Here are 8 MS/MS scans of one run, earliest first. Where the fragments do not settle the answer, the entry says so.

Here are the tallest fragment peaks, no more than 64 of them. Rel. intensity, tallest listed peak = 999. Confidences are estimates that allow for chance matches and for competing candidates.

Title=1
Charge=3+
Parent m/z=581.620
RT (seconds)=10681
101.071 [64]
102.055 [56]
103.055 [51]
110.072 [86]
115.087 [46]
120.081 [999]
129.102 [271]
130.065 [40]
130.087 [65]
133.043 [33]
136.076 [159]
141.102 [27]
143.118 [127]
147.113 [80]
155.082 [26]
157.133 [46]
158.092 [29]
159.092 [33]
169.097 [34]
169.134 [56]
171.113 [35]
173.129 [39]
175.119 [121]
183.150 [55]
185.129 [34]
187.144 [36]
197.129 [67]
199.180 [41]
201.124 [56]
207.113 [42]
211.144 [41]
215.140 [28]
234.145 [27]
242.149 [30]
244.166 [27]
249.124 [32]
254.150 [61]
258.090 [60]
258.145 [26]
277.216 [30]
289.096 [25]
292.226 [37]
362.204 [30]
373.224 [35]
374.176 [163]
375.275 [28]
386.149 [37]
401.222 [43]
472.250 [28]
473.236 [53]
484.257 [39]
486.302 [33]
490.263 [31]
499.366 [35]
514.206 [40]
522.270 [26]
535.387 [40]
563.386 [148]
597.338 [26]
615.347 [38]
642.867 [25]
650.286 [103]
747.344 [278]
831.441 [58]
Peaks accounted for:
  147.113 y1+
  234.145 y2+
  362.204 y3+
  490.263 y4+
  650.286 y5+
  747.344 y6+
  374.176 y6++
  211.144 b2+
  615.347 b6+
  129.102 y1-H2O+
  130.087 y1-NH3+
  472.250 y4-H2O+
  473.236 y4-NH3+
  597.338 b6-H2O+
  831.441 b8-H2O+
  183.150 a2+
  169.134 int(PV-CO)
  197.129 int(PV)
  249.124 int(FT)
  254.150 int(PVG)
  258.090 int(PC(+57.02))
  289.096 int(C(+57.02)Q)
  386.149 int(PC(+57.02)Q)
  514.206 int(PC(+57.02)QQ)
  101.071 immonium Q
  120.081 immonium F
  133.043 immonium C(cam)
Matches: {"LPVGFTFSFPC(+57.02)QQSK": "90%"}

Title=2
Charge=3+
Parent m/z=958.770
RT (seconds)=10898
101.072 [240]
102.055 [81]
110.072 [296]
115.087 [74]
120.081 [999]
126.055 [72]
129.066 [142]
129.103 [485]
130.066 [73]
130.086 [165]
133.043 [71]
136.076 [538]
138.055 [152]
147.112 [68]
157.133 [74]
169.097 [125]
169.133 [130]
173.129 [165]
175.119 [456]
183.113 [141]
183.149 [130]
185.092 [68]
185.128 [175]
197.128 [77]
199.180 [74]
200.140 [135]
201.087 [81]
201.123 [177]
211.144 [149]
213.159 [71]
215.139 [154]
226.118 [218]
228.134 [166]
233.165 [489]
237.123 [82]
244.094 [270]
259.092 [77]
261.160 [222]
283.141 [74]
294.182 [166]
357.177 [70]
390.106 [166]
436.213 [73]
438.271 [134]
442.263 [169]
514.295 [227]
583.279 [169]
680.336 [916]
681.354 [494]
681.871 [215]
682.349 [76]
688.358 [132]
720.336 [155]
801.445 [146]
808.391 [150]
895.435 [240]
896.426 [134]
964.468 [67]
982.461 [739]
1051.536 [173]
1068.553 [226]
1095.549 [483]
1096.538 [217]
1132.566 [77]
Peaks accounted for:
  175.119 y1+
  436.213 y4+
  583.279 y5+
  680.336 y6+
  808.391 y7+
  895.435 y8+
  982.461 y9+
  1095.549 y10+
  261.160 b2+
  283.141 y5-H2O++
  233.165 a2+
  173.129 int(SL-CO)
  183.113 int(SL-H2O)
  200.140 int(NL-CO)
  201.123 int(SL)
  226.118 int(QP)
  228.134 int(NL)
  244.094 int(EN)
  357.177 int(LEN)
  390.106 int(C(+57.02)DN)
  101.072 immonium Q
  102.055 immonium E
  110.072 immonium H
  120.081 immonium F
  133.043 immonium C(cam)
Matches: {"FLENFC(+57.02)HSLQC(+57.02)DNLLSSQPFSSSR isolated at M+1": "60%", "FLEN(+0.98)FC(+57.02)HSLQC(+57.02)DNLLSSQPFSSSR": "10%", "FLENFC(+57.02)HSLQ(+0.98)C(+57.02)DNLLSSQPFSSSR": "10%", "FLENFC(+57.02)HSLQC(+57.02)DN(+0.98)LLSSQPFSSSR": "10%"}

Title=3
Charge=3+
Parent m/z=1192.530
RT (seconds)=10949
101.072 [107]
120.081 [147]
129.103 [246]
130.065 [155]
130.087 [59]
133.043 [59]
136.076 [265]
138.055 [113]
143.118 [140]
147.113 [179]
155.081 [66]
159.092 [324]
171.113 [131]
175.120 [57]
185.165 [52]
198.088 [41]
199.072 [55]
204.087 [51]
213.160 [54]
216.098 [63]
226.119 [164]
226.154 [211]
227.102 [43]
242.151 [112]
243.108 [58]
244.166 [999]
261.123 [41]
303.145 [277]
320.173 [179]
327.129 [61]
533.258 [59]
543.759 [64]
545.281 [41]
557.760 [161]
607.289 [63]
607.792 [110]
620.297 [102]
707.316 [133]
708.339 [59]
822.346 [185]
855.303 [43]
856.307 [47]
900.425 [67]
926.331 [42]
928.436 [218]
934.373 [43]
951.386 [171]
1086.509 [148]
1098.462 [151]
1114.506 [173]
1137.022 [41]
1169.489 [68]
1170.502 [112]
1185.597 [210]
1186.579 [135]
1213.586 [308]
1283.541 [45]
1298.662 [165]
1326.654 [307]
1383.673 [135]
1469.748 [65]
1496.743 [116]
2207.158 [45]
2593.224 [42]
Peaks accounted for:
  147.113 y1+
  244.166 y2+
  533.258 y5+
  620.297 y6+
  707.316 y7+
  822.346 y8+
  951.386 y9+
  1098.462 y10+
  1169.489 y11+
  1283.541 y12+
  320.173 b2+
  545.281 b4+
  708.339 b5+
  928.436 b7+
  1114.506 b8+
  557.760 b8++
  1213.586 b9+
  607.289 b9++
  1326.654 b10+
  1383.673 b11+
  1496.743 b12+
  129.103 y1-H2O+
  130.087 y1-NH3+
  226.154 y2-H2O+
  934.373 y9-NH3+
  303.145 b2-NH3+
  1086.509 a8+
  1298.662 a10+
  143.118 int(IG-CO)
  171.113 int(IG)
  185.165 int(VI-CO)
  213.160 int(VI)
  226.119 int(PQ)
  242.151 int(LQ)
  101.072 immonium Q
  120.081 immonium F
  133.043 immonium C(cam)
  136.076 immonium Y
  159.092 immonium W
Matches: {"YRPQYGYWVIGLQN(+0.98)TC(+57.02)EYNAFEDSSSSDPK": "50%", "YRPQYGYWVIGLQ(+0.98)NTC(+57.02)EYNAFEDSSSSDPK": "25%", "YRPQYGYWVIGLQNTC(+57.02)EYNAFEDSSSSDPK isolated at M+1": "25%"}

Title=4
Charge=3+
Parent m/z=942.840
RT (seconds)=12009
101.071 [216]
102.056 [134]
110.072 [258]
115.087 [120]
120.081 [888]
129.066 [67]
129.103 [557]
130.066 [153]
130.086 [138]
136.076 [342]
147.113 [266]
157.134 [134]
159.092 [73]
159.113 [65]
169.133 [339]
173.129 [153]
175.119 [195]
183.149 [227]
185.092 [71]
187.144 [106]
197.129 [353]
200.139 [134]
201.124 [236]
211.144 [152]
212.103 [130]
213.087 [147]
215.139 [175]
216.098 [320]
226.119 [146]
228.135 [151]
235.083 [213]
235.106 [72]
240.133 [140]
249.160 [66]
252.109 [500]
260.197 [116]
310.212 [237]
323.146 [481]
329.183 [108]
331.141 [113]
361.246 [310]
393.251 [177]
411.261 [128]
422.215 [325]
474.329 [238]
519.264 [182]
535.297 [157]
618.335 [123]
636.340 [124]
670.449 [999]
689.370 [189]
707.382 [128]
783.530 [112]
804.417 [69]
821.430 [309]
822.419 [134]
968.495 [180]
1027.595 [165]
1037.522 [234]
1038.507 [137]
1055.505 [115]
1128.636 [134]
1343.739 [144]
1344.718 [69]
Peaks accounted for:
  147.113 y1+
  260.197 y2+
  361.246 y3+
  474.329 y4+
  670.449 y6+
  783.530 y7+
  1027.595 y9+
  1128.636 y10+
  1343.739 y12+
  252.109 b2+
  323.146 b3+
  422.215 b4+
  535.297 b5+
  636.340 b6+
  707.382 b7+
  821.430 b8+
  968.495 b9+
  129.103 y1-H2O+
  130.086 y1-NH3+
  235.083 b2-NH3+
  618.335 b6-H2O+
  689.370 b7-H2O+
  1037.522 b10-H2O+
  1038.507 b10-NH3+
  519.264 b10-H2O++
  169.133 int(PV-CO)
  173.129 int(VT-CO)
  183.149 int(IP-CO)
  187.144 int(LT-CO)
  197.129 int(PV)
  200.139 int(NL-CO)
  201.124 int(VT)
  211.144 int(IP)
  215.139 int(LT)
  216.098 int(TN)
  228.135 int(NL)
  235.106 int(FS)
  310.212 int(IPV)
  329.183 int(TNL)
  411.261 int(PVLT)
  101.071 immonium Q
  102.056 immonium E
  110.072 immonium H
  120.081 immonium F
Matches: {"NHAVLTANFSVTNLSQTDEIPVLTLK isolated at M+1": "85%"}

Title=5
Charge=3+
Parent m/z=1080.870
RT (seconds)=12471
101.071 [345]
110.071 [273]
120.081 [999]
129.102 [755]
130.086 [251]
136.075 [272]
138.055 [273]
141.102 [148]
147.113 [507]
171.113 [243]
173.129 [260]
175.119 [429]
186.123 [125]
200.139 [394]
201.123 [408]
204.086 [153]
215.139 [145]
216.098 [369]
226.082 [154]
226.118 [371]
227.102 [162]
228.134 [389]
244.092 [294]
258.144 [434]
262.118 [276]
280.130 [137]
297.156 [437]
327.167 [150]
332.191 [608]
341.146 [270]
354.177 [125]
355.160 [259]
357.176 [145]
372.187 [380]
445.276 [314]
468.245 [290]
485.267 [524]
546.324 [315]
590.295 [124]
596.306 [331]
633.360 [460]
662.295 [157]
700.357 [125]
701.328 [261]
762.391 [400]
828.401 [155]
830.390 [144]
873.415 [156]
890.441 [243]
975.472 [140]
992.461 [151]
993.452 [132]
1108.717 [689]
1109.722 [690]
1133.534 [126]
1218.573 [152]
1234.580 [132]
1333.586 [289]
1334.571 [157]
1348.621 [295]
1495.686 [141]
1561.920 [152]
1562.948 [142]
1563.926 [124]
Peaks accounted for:
  147.113 y1+
  332.191 y3+
  445.276 y4+
  546.324 y5+
  633.360 y6+
  762.391 y7+
  890.441 y8+
  1133.534 y10+
  1234.580 y11+
  1348.621 y12+
  1495.686 y13+
  258.144 b3+
  372.187 b4+
  485.267 b5+
  700.357 b7+
  828.401 b8+
  975.472 b9+
  129.102 y1-H2O+
  130.086 y1-NH3+
  873.415 y8-NH3+
  354.177 b4-H2O+
  355.160 b4-NH3+
  468.245 b5-NH3+
  596.306 b6-NH3+
  171.113 int(GL)
  173.129 int(VT-CO)
  200.139 int(LN-CO)
  201.123 int(VT)
  215.139 int(TL)
  216.098 int(QS)
  226.082 int(EN-H2O)
  228.134 int(LN)
  244.092 int(EN)
  262.118 int(FN)
  357.176 int(NLE)
  101.071 immonium Q
  120.081 immonium F
Matches: {"SGLNLQSQFNLENVTVFNTNEQESTLGQK isolated at M+1": "85%"}

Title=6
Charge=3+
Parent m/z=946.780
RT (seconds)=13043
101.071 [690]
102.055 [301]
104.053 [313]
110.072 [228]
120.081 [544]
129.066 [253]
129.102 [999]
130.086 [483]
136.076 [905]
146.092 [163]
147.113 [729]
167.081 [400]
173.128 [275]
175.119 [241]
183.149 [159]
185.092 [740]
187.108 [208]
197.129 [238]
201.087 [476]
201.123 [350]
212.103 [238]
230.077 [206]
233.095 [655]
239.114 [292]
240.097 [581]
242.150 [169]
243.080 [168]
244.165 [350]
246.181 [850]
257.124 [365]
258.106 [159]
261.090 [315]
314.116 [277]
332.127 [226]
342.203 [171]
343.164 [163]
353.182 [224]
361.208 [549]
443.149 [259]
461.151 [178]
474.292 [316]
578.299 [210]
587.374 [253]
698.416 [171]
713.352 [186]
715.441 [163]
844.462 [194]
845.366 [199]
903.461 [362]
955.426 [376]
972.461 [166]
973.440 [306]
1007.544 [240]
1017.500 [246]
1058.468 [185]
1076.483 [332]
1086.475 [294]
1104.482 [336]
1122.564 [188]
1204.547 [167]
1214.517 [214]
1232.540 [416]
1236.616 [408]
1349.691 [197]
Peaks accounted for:
  147.113 y1+
  246.181 y2+
  361.208 y3+
  474.292 y4+
  587.374 y5+
  715.441 y6+
  1007.544 y8+
  1122.564 y9+
  1236.616 y10+
  1349.691 y11+
  261.090 b2+
  332.127 b3+
  973.440 b8+
  1104.482 b9+
  1232.540 b10+
  129.102 y1-H2O+
  130.086 y1-NH3+
  698.416 y6-NH3+
  243.080 b2-H2O+
  314.116 b3-H2O+
  955.426 b8-H2O+
  1086.475 b9-H2O+
  1214.517 b10-H2O+
  102.055 a1+
  233.095 a2+
  1076.483 a9+
  1204.547 a10+
  201.087 int(AE)
  230.077 int(ND)
  242.150 int(QL)
  258.106 int(QQ(+0.98))
  342.203 int(LLD)
  343.164 int(LND)
  101.071 immonium Q
  104.053 immonium M
  136.076 immonium Y
Matches: {"EMAEIRDQMQQ(+0.98)QLNDYEQLLDVK": "50%", "EMAEIRDQMQQQ(+0.98)LNDYEQLLDVK": "40%", "EMAEIRDQMQQQLNDYEQLLDVK isolated at M+1": "10%"}

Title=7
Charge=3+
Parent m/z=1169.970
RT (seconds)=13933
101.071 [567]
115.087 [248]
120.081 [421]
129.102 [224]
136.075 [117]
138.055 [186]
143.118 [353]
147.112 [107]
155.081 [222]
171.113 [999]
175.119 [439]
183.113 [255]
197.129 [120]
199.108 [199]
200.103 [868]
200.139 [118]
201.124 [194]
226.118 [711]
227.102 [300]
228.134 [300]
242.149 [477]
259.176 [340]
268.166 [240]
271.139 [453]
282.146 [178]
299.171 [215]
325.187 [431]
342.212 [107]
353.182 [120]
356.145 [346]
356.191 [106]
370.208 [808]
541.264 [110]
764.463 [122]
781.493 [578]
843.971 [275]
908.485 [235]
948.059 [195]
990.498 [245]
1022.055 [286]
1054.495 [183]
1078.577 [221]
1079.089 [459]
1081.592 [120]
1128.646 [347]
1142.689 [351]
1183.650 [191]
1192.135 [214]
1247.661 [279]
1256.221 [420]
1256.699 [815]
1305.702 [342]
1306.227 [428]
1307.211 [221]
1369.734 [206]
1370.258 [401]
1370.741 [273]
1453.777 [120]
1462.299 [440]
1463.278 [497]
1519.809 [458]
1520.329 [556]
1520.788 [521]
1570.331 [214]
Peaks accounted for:
  175.119 y1+
  781.493 y7+
  1142.689 y10+
  843.971 y14++
  908.485 y15++
  1022.055 y17++
  1369.734 y23++
  1462.299 y26++
  1519.809 y27++
  171.113 b2+
  242.149 b3+
  370.208 b4+
  764.463 y7-NH3+
  1183.650 y20-NH3++
  1247.661 y21-NH3++
  1453.777 y26-NH3++
  353.182 b4-NH3+
  143.118 a2+
  342.212 a4+
  271.139 int(AAQ)
  299.171 int(AQV)
  356.191 int(QVQ)
  101.071 immonium Q
  120.081 immonium F
Matches: {"VAAQVDGGAQVQQVLNIEC(+57.02)LRDFLTPPLLSVR isolated at M+1": "90%"}

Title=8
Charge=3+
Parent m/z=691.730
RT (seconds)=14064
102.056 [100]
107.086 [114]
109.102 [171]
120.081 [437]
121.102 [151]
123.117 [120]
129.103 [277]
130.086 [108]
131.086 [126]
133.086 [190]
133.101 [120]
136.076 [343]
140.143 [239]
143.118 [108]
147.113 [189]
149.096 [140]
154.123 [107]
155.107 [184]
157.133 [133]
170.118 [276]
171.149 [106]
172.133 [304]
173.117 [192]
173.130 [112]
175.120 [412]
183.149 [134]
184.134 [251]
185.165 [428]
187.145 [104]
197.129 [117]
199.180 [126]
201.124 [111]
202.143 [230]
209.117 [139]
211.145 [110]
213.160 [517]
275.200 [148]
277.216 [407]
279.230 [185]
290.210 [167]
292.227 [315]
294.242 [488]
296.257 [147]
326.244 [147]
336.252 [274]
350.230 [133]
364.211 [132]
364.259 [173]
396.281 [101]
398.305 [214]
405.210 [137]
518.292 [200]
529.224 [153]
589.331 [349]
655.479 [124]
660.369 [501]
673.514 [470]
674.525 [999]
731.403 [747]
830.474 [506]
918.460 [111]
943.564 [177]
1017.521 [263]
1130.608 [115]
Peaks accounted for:
  175.120 y1+
  405.210 y3+
  518.292 y4+
  589.331 y5+
  660.369 y6+
  731.403 y7+
  830.474 y8+
  943.564 y9+
  213.160 b2+
  326.244 b3+
  1017.521 b9+
  1130.608 b10+
  185.165 a2+
  102.056 immonium E
  136.076 immonium Y
Matches: {"VLIYN(+0.98)GQLDIIVAAALTER": "60%", "VLIYNGQLDIIVAAALTER isolated at M+1": "20%", "VLIYNGQ(+0.98)LDIIVAAALTER": "10%"}

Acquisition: Sample origin: Homo sapiens. Experimental condition: material: peripheral blood mononuclear cells; treatment: inflammatory stimulation plus dexamethasone; extract: nuclear proteins; method: Q Exactive LC-MS/MS. Proteins were digested with trypsin. The fragments were produced by HCD.